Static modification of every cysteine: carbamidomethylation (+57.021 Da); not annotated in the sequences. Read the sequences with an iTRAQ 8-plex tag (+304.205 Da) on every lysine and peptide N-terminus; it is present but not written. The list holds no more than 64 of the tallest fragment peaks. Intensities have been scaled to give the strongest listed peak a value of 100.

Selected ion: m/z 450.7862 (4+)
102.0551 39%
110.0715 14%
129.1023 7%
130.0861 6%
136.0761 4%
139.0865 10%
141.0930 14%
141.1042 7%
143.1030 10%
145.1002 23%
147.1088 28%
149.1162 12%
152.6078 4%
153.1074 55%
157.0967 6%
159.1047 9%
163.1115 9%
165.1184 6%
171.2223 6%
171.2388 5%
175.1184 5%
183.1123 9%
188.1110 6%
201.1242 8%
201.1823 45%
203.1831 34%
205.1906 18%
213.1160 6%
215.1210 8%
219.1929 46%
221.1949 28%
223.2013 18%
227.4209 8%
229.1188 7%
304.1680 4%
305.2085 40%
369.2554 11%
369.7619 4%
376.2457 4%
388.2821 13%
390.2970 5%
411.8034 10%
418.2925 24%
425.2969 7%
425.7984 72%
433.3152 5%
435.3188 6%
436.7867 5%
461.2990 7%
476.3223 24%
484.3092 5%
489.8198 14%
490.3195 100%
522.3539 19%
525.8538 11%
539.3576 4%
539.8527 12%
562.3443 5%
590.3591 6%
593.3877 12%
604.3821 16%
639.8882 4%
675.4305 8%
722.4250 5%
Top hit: LKEVEAAK, 0.99
PTMs: only the fixed ones; Error: -7.1 ppm; Share of listed intensity explained: 34%; Order taken from the database: A7-K8
Assigned peaks: 522.3539 y2 +AK, 593.3877 y3 +A, 722.4250 y4 +E, 418.2925 b1 +L, 425.7984 b2^2 +K, 490.3195 b3^2 +E, 539.8527 b4^2 +V, 639.8882 b6^2 +EA, 390.2970 a1, 102.0551 Imm-E, 305.2085 whole tag

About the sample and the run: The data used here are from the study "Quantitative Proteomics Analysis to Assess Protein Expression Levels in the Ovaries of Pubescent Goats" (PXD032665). The sample originates from Capra hircus. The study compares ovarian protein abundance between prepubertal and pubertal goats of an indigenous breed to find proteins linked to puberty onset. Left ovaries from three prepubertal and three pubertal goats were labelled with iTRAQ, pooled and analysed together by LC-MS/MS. The sample: strain: Anhui white goat; material: ovary; itraq mix: prepubertal and pubertal ovaries. Digest: trypsin. Spectra from Q Exactive HF.